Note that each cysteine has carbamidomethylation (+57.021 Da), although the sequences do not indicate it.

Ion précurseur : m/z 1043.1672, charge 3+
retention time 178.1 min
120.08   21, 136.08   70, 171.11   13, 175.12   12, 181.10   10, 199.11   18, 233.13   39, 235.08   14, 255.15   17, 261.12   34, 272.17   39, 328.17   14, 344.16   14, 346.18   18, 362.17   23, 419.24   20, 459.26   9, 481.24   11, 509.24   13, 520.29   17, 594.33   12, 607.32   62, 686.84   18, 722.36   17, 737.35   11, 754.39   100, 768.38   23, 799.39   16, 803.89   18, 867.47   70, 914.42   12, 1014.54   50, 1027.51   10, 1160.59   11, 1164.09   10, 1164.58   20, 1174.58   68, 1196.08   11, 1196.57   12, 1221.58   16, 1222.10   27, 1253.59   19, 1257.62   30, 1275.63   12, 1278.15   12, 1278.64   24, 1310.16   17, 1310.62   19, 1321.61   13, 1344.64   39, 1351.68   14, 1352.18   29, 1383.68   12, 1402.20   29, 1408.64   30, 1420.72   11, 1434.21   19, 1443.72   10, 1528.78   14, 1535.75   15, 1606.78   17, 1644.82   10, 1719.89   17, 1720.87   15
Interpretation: YPTFIDALRDLDDALSM[+15.9949]CFLFSTFPR
Confidence: 99%
Modified residues: oxidation on M17
Theoretical neutral mass: 3126.4831 Da
Mass error: -1.1 ppm
Intensity explained: 79%
Bonds covered: 19 of 25
Protein: Pescadillo homolog (PES1, O00541)
Residues: 124-149
Protein's organism: Homo sapiens
Measured neutral mass: 3126.480 Da
Explained peaks:
ion	m/z
y(1)+	175.12
y(2)+	272.17
y(3)+	419.24
y(4)+	520.29
y(5)+	607.32
y(6)+	754.39
y(7)+	867.47
y(8)+	1014.54
y(9)+	1174.58
y(10)+	1321.61
y(11)+	1408.64
y(20)++	1196.08
y(21)++	1253.59
y(23)++	1383.68
y(24)++	1434.21
b(2)+	261.12
b(3)+	362.17
b(4)+	509.24
b(6)+	737.35
b(12)+	1420.72
b(13)+	1535.75
b(13)++	768.38
b(14)+	1606.78
b(14)++	803.89
y(2)-NH3+	255.15
y(10)-CH4SO+	1257.62
y(11)-CH4SO+	1344.64
y(20)-CH4SO++	1164.09
y(23)-CH4SO++	1351.68
y(24)-CH4SO++	1402.20
b(3)-H2O+	344.16
a(2)+	233.13
a(4)+	481.24
PT-CO internal	171.11
PT-H2O internal	181.10
PT internal	199.11
SM[+15.9949] internal	235.08
PTF-H2O internal	328.17
PTF internal	346.18
PTFI internal	459.26
immonium F	120.08
immonium Y	136.08
y(20)-CH4SO++ 13C	1164.58
y(23)-CH4SO++ 13C	1352.18

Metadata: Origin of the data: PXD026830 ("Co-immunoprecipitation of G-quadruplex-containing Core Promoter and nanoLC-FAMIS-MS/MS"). Taxon: Homo sapiens. Sample conditions: strain: HEK293T; material: nuclear extract; extract: pull-down with biotinylated G4-containing core promoter DNA; treatment: TMPyP4; dose: 20 µM. The proteins had been digested by trypsin. Mass spectrometer Orbitrap Exploris 480, fragmentation HCD.